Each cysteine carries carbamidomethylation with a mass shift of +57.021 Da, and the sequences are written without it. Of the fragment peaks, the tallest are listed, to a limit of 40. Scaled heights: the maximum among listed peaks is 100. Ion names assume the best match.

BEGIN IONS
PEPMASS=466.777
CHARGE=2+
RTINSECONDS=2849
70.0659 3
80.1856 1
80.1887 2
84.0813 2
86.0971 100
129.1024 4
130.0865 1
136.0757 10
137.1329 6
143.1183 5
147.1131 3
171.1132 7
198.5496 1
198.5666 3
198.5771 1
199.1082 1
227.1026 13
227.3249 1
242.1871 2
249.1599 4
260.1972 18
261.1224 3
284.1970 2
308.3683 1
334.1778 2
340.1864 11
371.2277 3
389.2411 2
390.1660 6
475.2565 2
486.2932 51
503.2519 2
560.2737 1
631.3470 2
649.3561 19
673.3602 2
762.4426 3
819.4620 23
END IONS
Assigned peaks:
  86.0971 imm(L/I)
  486.2932 y4
  819.4620 y7
  649.3561 y5
  260.1972 y2
  227.1026 int. PE
  340.1864 int. PEL
  136.0757 imm(Y)
  171.1132 b2
  390.1660 int. YPE
  143.1183 a2
  129.1024 y1-H2O
  147.1131 y1
  70.0659 imm(P)
  261.1224 int. YP
  371.2277 y3-H2O
  762.4426 y6
  631.3470 y5-H2O
  389.2411 y3
  334.1778 int. GIY
  284.1970 b3
  242.1871 y2-H2O
  84.0813 imm(K-NH3)
  673.3602 b6
  503.2519 int. IYPE
  130.0865 y1-NH3
  199.1082 int. PE-CO
Peptide matches: {"IGIYPELK": "almost certain, 99%"}
PTMs: none; Formula: C45H73N9O12; Theoretical neutral mass: 931.5379 Da; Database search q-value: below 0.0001; Protein: glycerophosphodiester phosphodiesterase (glpQ, A0A0B7GSJ1); Location: 161-168; Measured neutral mass: 931.539 Da; Residues the ladder does not order: none

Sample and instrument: The sample: organism: Treponema phagedenis; material: cell pellet. Protease for the digest: trypsin. Instrument | Q Exactive.